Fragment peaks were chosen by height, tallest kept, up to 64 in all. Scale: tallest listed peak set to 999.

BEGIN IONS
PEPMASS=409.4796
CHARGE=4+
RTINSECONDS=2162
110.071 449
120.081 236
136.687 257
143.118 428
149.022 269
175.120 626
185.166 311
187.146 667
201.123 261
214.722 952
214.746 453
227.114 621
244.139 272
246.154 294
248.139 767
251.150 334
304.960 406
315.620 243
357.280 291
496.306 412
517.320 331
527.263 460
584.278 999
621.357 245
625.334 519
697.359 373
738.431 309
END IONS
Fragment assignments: y1+ +R at 175.120 | y2+ +A at 246.154 | y4+ +HI at 496.306 | y5+ +E at 625.334 | y6+ +L at 738.431 | b2+ +SR at 244.139 | b5+ +PGE at 527.263 | b6+ +G at 584.278 | b7+ +I at 697.359 | y9-H2O++ at 517.320 | b2-NH3+ at 227.114 | int VT at 201.123 | int HI at 251.150 | imm. H at 110.071
Ranking: {"SRPGEGIVTLEHIAR": "high, 99%"}
Modified residues: none | Calculated mass: 1633.8900 Da | Share of listed intensity explained: 53% | Backbone bonds with an ion: 9 of 14 | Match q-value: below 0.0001 | Precursor neutral mass: 1633.889 Da | Order taken from the database: S1-R2, P3-E5, V8-T9, H12-I13

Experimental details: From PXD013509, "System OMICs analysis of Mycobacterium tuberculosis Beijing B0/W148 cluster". Taxonomy: Mycobacterium tuberculosis. Experimental condition: material: cells; medium: Middlebrook 7H9 with OADC; extract: whole-cell lysate, in-gel trypsin digest. The proteins were cleaved with trypsin. Recorded on Q Exactive.